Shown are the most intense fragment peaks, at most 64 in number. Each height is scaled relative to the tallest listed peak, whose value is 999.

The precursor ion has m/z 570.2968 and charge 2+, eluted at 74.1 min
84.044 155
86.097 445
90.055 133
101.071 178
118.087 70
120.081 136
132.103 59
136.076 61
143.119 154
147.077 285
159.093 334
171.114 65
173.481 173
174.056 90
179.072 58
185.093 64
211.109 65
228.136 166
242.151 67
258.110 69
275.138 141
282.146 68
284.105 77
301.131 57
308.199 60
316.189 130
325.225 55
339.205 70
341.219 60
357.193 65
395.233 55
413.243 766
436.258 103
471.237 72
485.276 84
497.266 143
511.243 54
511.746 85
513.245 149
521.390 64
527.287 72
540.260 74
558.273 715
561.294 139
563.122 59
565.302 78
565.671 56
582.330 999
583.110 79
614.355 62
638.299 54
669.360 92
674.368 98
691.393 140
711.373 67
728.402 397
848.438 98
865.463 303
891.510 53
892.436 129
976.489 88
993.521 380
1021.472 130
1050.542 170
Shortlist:
1. AVWNSPPLQGA [99%]
Modifications: none
Calculated mass: 1138.5771 Da
Mass error: +1.7 ppm
Share of listed intensity explained: 61%
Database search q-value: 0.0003
Protein's organism: Homo sapiens
Peak annotations:
y6	582.330
b5	558.273
L/I immonium	86.097
b9	993.521
W immonium	159.093
b8	865.463
y2	147.077
Q immonium	101.071
b10	1050.542
Q-NH3 immonium	84.044
a2	143.119
y3	275.138
precursor-H2O^2	561.294
y1	90.055
int. PPLQ	436.258
b8-NH3	848.438
y7	669.360
b9-NH3	976.489
y5	485.276
y6-NH3	565.302
b5-H2O	540.260
b4	471.237
int. PLQ	339.205
y3-NH3	258.110
int. SPP	282.146
int. LQ	242.151
b2	171.114
b3	357.193
int. SP	185.093
int. PPL	308.199
int. WN	301.131
int. SPPL	395.233
b6-NH3	638.299
Likely interfering peptide: VQLSSVNPPSL (2+, m/z 570.82): y1 132.103, b2 228.136, y3 316.189, b3 341.219, y4 413.243, y5 527.287, b6 614.355, b7 728.402

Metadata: Sample: Homo sapiens. Sample details: run type: fraction series; strain: SK-N-MC expressing HLA-A*02:01; material: cells; health: Ewing sarcoma; treatment: untreated; extract: HLA class I peptides (bb7.2 immunoprecipitation); fraction: 10. Undigested sample; no protease applied. Note that the instrument was Orbitrap Fusion.